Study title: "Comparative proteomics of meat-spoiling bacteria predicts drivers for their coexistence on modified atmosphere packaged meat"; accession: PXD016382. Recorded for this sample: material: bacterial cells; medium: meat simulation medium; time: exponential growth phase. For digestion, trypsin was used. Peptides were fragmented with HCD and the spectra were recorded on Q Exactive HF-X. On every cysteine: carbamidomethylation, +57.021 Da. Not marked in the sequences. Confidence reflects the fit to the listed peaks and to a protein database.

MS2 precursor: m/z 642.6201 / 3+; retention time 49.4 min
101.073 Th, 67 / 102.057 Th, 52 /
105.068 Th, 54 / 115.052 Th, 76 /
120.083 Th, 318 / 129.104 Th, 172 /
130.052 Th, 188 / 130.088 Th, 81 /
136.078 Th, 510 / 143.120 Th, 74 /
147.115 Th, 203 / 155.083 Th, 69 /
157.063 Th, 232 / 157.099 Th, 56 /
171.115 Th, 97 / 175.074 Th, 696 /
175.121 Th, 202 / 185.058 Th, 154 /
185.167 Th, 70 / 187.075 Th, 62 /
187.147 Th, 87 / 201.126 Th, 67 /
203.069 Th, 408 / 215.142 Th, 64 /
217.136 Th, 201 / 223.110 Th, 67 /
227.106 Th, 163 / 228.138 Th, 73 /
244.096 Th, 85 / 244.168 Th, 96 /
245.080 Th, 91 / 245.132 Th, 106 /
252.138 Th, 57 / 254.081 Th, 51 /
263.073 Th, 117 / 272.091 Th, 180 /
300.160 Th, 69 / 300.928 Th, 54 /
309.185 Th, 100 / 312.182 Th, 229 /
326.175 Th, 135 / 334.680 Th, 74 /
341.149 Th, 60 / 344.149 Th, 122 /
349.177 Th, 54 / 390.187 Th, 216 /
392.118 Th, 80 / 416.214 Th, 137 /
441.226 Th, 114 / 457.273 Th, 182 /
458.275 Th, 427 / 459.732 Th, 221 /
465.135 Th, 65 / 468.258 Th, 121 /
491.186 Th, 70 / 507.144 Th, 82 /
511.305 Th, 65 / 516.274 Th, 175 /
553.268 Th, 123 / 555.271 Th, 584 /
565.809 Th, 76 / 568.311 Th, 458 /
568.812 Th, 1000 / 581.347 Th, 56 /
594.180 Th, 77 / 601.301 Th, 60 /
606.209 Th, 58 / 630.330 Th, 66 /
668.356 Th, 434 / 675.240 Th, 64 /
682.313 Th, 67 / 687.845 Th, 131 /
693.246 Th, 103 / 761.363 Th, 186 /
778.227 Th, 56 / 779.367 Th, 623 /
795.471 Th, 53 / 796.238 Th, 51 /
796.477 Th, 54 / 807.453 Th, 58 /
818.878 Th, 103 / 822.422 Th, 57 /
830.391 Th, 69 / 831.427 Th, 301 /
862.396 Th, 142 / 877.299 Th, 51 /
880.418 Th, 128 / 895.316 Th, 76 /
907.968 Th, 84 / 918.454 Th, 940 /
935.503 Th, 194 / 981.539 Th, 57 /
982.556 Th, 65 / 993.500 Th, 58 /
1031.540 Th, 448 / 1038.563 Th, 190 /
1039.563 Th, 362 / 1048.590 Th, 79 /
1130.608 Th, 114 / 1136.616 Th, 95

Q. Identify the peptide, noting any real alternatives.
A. {"DSSDM[+15.9949]DEVISYLNEHR": "near certain"}

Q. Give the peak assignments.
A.
  175.121 y1
  312.182 y2
  441.226 y3
  555.271 y4
  668.356 y5
  334.680 y5^2
  831.427 y6
  416.214 y6^2
  918.454 y7
  459.732 y7^2
  1031.540 y8
  516.274 y8^2
  1130.608 y9
  565.809 y9^2
  630.330 y10^2
  687.845 y11^2
  761.363 y12^2
  818.878 y13^2
  862.396 y14^2
  203.069 b2
  796.238 b7
  895.316 b8
  830.391 y14-CH4SO^2
  185.058 b2-H2O
  272.091 b3-H2O
  778.227 b7-H2O
  877.299 b8-H2O
  175.074 a2
  201.126 int. IS
  228.138 int. LN
  244.096 int. NE
  245.080 int. DE
  263.073 int. DM[+15.9949]
  344.149 int. DEV
  392.118 int. M[+15.9949]DE
  465.135 int. SDM[+15.9949]D
  491.186 int. M[+15.9949]DEV
  507.144 int. DM[+15.9949]DE
  102.057 imm(E)
  136.078 imm(Y)

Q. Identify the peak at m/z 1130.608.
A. The ion at m/z 1130.608 is y9, corresponding to the last 9 residues (VISYLNEHR), charge 1+.